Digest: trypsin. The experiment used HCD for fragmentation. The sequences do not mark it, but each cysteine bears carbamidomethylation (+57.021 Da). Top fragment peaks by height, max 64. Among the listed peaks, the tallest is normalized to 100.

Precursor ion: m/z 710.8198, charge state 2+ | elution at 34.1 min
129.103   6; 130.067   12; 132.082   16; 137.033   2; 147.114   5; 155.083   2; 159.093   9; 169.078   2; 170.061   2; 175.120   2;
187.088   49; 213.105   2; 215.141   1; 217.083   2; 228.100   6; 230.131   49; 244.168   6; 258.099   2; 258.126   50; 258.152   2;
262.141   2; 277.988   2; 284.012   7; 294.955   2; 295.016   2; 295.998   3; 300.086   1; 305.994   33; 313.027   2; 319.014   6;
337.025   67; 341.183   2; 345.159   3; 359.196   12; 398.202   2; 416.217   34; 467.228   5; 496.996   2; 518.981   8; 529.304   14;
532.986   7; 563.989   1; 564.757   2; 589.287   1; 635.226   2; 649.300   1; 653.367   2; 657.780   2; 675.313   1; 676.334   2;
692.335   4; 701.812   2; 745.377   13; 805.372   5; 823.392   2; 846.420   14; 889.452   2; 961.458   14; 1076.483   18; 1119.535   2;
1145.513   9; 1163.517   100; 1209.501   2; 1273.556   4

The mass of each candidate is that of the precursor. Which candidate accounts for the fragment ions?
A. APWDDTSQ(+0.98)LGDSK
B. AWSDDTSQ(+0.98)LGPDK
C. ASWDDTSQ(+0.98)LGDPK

Answer B: AWSDDTSQ(+0.98)LGPDK. The matched b and y ions number 1 for A, 12 for B and 10 for C.

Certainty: 99%
Peak annotations: 147.114 (y1); 262.141 (y2); 359.196 (y3); 416.217 (y4); 529.304 (y5); 745.377 (y7); 846.420 (y8); 961.458 (y9); 1076.483 (y10); 1163.517 (y11); 258.126 (b2); 345.159 (b3); 129.103 (y1-H2O); 341.183 (y3-H2O); 398.202 (y4-H2O); 1145.513 (y11-H2O); 230.131 (a2); 701.812 (prec-H2O++); 155.083 (internal GP); 217.083 (internal DT); 159.093 (immonium W)